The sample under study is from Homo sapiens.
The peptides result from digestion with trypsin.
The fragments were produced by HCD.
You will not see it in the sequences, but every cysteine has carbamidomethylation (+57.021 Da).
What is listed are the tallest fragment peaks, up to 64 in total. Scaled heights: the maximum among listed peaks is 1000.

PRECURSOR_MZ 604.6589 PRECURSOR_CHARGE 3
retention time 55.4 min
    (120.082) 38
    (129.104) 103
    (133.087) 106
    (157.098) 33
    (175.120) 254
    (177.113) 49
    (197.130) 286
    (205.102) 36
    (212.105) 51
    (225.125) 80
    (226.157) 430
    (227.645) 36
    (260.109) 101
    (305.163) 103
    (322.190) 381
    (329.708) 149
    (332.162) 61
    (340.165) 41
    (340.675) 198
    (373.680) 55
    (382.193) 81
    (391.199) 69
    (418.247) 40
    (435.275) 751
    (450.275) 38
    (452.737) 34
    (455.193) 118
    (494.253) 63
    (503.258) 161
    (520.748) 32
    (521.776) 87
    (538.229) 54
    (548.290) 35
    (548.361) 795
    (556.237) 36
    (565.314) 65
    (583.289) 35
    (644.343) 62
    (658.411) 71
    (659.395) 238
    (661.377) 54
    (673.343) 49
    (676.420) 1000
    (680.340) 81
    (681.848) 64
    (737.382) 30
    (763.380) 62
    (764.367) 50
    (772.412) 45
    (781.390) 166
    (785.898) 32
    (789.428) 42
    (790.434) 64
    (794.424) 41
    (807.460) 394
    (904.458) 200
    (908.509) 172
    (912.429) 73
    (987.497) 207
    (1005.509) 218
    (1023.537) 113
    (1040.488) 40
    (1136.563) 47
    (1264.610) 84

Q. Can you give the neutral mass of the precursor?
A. Applying (m/z − 1.00728) × 3 yields 1810.955 Da.

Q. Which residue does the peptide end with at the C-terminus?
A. R = arginine.

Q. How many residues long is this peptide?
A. The peptide is 15 residues long.

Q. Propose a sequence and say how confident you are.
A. (pyro)-QLPKPNQDTMQILFR
Confidence in the match: almost certain, 99%

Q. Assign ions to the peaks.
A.
imm. F 120.082
y(1) 175.120
a(2) 197.130
PN internal 212.105
b(2) 225.125
PK internal 226.157
MQ internal 260.109
y(2)-NH3 305.163
y(2) 322.190
PNQ internal 340.165
y(3)-NH3 418.247
y(3) 435.275
b(4) 450.275
b(8)²⁺ 452.737
PNQD internal 455.193
b(9)-H2O²⁺ 494.253
b(9)²⁺ 503.258
y(4) 548.361
PNQDT internal 556.237
PKPNQ internal 565.314
b(6)-NH3 644.343
y(5)-NH3 659.395
b(6) 661.377
y(11)-NH3²⁺ 673.343
y(5) 676.420
b(12)-H2O²⁺ 680.340
y(11)²⁺ 681.848
b(13)-NH3²⁺ 737.382
b(7)-NH3 772.412
b(7) 789.428
y(6)-NH3 790.434
y(13)²⁺ 794.424
y(6) 807.460
b(8) 904.458
y(7) 908.509
b(9)-H2O 987.497
b(9) 1005.509
y(8) 1023.537
b(11) 1264.610

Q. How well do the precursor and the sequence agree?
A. Using the theoretical m/z of 604.6539, one obtains an error of +8.2 ppm.

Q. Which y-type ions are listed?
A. y1, y2, y3, y4, y5, y6, y7, y8, y11 and y13.